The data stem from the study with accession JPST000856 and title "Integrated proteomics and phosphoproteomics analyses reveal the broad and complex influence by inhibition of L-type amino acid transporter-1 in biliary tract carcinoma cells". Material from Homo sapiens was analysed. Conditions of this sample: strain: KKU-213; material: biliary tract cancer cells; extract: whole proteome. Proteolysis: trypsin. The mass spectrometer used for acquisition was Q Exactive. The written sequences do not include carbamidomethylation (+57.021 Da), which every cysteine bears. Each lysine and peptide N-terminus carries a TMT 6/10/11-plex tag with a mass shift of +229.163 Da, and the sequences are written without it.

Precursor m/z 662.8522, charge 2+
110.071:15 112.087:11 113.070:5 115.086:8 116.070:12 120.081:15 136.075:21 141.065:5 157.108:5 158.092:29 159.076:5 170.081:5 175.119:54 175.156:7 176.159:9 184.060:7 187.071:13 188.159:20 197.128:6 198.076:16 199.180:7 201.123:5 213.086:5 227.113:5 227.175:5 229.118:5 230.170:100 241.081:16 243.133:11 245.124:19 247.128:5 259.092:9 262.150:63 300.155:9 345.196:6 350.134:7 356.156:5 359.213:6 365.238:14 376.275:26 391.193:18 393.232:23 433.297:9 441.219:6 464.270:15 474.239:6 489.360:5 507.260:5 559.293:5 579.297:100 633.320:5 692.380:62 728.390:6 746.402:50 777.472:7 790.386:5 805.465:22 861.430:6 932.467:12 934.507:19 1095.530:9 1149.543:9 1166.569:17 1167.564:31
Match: YADLLEESR
Match confidence: confident, 99%
Mods: only the fixed ones | Elemental formula: C55[13C]4H94N13[15N]O20 | Error: +1.9 ppm | Bond coverage: 8 of 8 | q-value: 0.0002 | From protein: Gamma-taxilin (TXLNG, Q9NUQ3) | Position in protein: 163-171 | Protein's organism: Homo sapiens | Order taken from the database: none
Peak labels: 175.119 = y1 +R, 262.150 = y2 +S, 391.193 = y3 +E, 633.320 = y5 +LE, 746.402 = y6 +L, 861.430 = y7 +D, 932.467 = y8 +A, 393.232 = b1 +Y, 464.270 = b2 +A, 579.297 = b3 +D, 692.380 = b4 +L, 805.465 = b5 +L, 934.507 = b6 +E, 157.108 = y1-H2O, 158.092 = y1-NH3, 245.124 = y2-NH3, 728.390 = y6-H2O, 365.238 = a1, 777.472 = a5, 159.076 = int. AD-CO, 187.071 = int. AD, 199.180 = int. LL-CO, 201.123 = int. DL-CO, 227.175 = int. LL, 229.118 = int. DL, 241.081 = int. EE-H2O, 243.133 = int. LE, 259.092 = int. EE, 300.155 = int. ADL, 112.087 = immonium R-NH3, 136.075 = immonium Y, 230.170 = intact tag